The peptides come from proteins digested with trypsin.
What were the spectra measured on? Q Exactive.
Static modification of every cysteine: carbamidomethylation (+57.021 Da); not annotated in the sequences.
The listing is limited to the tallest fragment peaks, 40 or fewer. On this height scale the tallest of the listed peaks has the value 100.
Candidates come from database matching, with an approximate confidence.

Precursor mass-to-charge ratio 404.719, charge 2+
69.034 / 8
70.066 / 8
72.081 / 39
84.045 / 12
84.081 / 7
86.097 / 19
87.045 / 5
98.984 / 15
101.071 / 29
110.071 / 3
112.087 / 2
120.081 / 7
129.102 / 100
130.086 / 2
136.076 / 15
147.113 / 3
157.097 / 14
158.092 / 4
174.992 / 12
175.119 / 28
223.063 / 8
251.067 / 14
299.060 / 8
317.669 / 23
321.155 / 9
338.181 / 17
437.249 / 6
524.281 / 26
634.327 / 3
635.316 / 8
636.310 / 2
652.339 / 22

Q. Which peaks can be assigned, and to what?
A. {"175.119": "y1 +R", "437.249": "y3 +YV", "524.281": "y4 +S", "652.339": "y5 +Q", "157.097": "b2 +GV", "158.092": "y1-NH3", "635.316": "y5-NH3", "317.669": "y5-H2O^2", "129.102": "a2", "72.081": "immonium V", "84.045": "immonium Q-NH3", "101.071": "immonium Q", "112.087": "immonium R-NH3", "136.076": "immonium Y"}

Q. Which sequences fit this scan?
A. GVQSYVR
P(correct): 90%

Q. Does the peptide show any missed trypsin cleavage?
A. No.

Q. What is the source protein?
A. DUF241 domain protein (A0MFC2), residues 111 to 117 (shared; other genes: 3).

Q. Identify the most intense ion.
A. m/z 129.102 = a2; the first 2 residues (GV), charge 1+, minus CO.

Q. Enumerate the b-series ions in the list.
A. b2.